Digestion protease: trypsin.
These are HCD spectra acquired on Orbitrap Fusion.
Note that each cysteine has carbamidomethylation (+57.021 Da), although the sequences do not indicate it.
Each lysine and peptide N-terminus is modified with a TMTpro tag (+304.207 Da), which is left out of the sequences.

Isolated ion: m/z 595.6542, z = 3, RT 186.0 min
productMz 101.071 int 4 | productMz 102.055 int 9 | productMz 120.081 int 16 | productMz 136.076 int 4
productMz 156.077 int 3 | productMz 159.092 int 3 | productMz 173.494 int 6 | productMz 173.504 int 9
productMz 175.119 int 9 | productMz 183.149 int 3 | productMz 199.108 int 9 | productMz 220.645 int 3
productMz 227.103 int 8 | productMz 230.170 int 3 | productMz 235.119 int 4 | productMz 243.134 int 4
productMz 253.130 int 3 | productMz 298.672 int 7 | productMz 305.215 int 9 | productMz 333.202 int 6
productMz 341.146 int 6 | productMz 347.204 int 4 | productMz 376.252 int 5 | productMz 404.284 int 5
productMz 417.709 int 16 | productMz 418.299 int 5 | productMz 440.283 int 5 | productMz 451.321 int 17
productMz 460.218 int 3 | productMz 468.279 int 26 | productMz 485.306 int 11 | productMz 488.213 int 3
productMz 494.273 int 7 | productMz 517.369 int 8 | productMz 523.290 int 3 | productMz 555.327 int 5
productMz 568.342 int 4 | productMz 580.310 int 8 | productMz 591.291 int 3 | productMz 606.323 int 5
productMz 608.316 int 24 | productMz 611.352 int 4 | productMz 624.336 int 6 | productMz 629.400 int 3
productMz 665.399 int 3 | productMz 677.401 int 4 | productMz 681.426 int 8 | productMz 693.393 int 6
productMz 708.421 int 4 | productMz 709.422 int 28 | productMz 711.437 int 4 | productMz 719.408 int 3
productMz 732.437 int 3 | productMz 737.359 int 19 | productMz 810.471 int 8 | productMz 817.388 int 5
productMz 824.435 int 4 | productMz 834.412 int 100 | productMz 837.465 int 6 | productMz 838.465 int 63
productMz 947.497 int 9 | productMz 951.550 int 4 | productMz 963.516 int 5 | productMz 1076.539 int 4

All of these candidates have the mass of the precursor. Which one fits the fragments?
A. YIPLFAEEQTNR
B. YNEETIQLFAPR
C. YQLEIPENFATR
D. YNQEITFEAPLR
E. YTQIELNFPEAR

Answer: C
Count the b and y ions that match: 2 for A, 2 for B, 13 for C, 2 for D and 3 for E.

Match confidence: confident
Peak identities:
* 101.071 = imm. Q
* 102.055 = imm. E
* 120.081 = imm. F
* 136.076 = imm. Y
* 175.119 = y1
* 199.108 = internal-PE-CO
* 227.103 = internal-PE
* 243.134 = internal-LE
* 305.215 = intact tag
* 341.146 = internal-PEN
* 347.204 = y3
* 417.709 = y7^2
* 440.283 = a1
* 468.279 = b1
* 488.213 = internal-PENF
* 494.273 = y4
* 568.342 = a2
* 591.291 = y5-NH3
* 608.316 = y5
* 681.426 = a3
* 709.422 = b3
* 737.359 = y6
* 810.471 = a4
* 817.388 = y7-NH3
* 834.412 = y7
* 838.465 = b4
* 947.497 = y8
* 951.550 = b5
* 1076.539 = y9